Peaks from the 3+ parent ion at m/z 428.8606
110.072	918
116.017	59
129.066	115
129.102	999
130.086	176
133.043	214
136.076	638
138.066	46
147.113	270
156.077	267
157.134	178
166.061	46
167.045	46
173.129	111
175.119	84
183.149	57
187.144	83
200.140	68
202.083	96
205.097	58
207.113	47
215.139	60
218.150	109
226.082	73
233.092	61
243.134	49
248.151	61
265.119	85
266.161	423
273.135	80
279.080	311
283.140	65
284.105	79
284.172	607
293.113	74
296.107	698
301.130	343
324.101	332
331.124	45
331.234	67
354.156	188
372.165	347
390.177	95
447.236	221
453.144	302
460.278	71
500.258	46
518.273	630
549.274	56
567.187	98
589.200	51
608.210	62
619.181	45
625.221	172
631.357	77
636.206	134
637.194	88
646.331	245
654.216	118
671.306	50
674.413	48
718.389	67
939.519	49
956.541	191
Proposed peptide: C(+57.02)YENSLAYHK (99%)
Modified residues: carbamidomethylation on C1; Precursor error: -0.4 ppm; Order taken from the database: C1-Y2
Annotation: 129.102: y1-H2O, 110.072: Imm-H, 296.107: a2, 136.076: Imm-Y, 518.273: y4, 284.172: y2, 266.161: y2-H2O, 372.165: AYH internal, 301.130: YH internal, 324.101: b2, 453.144: b3, 147.113: y1, 447.236: y3, 133.043: a1, 130.086: y1-NH3, 636.206: b5-H2O, 654.216: b5, 567.187: b4, 202.083: NS internal, 637.194: b5-NH3, 265.119: YE-CO internal, 273.135: YH-CO internal, 631.357: y5, 293.113: YE internal, 718.389: y6, 500.258: y4-H2O, 331.124: ENS internal

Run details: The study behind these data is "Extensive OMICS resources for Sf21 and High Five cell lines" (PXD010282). Species in the dataset: Spodoptera frugiperda and Trichoplusia ni. Sample conditions: strain: Sf21; material: cells; extract: tryptic peptides, high pH reversed-phase prefractionated; method: MaxQuant Andromeda peak list, HCD FTMS. The proteins had been digested by trypsin. Processing: isotope clusters collapsed and converted to charge 1; other peaks left as measured.